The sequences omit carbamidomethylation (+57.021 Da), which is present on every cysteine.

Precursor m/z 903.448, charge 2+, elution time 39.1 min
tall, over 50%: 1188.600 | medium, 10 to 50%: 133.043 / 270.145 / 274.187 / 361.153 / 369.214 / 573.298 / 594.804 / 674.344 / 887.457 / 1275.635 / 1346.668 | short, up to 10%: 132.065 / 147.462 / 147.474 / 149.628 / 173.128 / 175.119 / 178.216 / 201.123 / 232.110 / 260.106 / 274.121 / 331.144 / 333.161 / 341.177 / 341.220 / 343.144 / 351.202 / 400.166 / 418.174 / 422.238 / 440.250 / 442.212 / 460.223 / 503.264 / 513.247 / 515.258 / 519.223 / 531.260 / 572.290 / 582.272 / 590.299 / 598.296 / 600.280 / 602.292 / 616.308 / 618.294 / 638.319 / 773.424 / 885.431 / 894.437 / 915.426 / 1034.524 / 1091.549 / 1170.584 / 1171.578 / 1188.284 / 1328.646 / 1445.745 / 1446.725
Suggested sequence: SLCVASPGFNVTPSDVR (0.99)
PTMs: only the fixed ones
Chemical formula: C77H124N22O26S
Matched intensity: 86%
Cleavages seen: 12 of 16
Annotation:
| m/z | ion |
|---|---|
| 133.04 | immonium C(cam) |
| 173.13 | a2 |
| 175.12 | y1 |
| 201.12 | b2 |
| 232.11 | CV-CO internal |
| 260.11 | CV internal |
| 274.12 | LC internal |
| 274.19 | y2 |
| 331.14 | CVA internal |
| 333.16 | a3 |
| 343.14 | b3-H2O |
| 361.15 | b3 |
| 418.17 | CVAS internal |
| 442.21 | b4-H2O |
| 460.22 | b4 |
| 503.26 | a5 |
| 513.25 | b5-H2O |
| 515.26 | PGFNV internal |
| 531.26 | b5 |
| 573.30 | y5 |
| 590.30 | a6 |
| 594.80 | y11 2+ |
| 600.28 | b6-H2O |
| 616.31 | PGFNVT internal |
| 618.29 | b6 |
| 638.32 | y12 2+ |
| 674.34 | y6 |
| 887.46 | y8 |
| 894.44 | precursor-H2O 2+ |
| 1034.52 | y9 |
| 1091.55 | y10 |
| 1170.58 | y11-H2O |
| 1171.58 | y11-NH3 |
| 1188.60 | y11 |
| 1275.64 | y12 |
| 1346.67 | y13 |
| 1445.75 | y14 |
| 1446.73 | y14 isotope |

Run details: Recorded for this sample: run type: standard; material: synthetic tryptic peptide pool. For these measurements the instrument was Orbitrap Fusion ETD and fragmentation was done by HCD. The peptides are synthetic standards.